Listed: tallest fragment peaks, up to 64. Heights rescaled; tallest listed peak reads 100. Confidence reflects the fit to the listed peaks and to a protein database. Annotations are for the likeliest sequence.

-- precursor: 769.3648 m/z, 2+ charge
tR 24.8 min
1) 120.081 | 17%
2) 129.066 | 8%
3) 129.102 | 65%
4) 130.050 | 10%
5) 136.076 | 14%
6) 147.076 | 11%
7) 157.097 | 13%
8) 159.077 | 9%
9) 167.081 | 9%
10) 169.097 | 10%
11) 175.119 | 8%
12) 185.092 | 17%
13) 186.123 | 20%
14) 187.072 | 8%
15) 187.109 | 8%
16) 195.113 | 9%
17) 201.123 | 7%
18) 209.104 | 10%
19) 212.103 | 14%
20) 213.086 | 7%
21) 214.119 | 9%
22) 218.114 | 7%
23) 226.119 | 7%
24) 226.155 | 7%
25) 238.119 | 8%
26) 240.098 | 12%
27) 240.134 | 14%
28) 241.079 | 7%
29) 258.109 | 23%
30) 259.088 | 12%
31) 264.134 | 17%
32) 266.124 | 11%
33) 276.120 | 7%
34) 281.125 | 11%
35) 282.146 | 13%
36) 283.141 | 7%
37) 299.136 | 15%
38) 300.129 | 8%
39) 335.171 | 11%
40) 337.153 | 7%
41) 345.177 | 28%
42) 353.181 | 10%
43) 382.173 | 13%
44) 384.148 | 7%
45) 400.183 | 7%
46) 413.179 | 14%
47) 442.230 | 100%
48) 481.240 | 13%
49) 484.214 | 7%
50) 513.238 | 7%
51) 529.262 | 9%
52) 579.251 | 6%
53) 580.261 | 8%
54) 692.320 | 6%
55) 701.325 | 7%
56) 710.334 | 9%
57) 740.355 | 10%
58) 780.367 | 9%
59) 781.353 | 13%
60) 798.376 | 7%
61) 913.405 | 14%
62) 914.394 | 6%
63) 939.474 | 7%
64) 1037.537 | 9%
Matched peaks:
y4: 345.177
y5: 442.230
y6: 529.262
y8: 740.355
b2: 187.072
b4: 400.183
b8: 798.376
b4-H2O: 382.173
b5-H2O: 481.240
b8-H2O: 780.367
b8-NH3: 781.353
a2: 159.077
internal SPP-H2O: 264.134
internal PNS-H2O: 281.125
internal SPP: 282.146
internal NAP: 283.141
internal PNS: 299.136
internal NNA: 300.129
internal PPSA: 353.181
Proposed peptide: EGVNVNNAPNSPPSAA
Posterior probability: 90%
Runners-up: none found
Modifications: none
Calculated monoisotopic mass: 1536.7168 Da
Share of listed intensity explained: 38%
Cleavages seen: 6 of 15
Neutral mass: 1536.715 Da
Stretches of unproven order: E1-G2, V3-N4, V5-A8, P9-N10, P13-A16

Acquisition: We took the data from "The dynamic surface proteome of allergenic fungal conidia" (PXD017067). The sample: organism: Alternaria alternata; material: resting conidia. Protein cleavage by trypsin. Mass spectrometer: Q Exactive.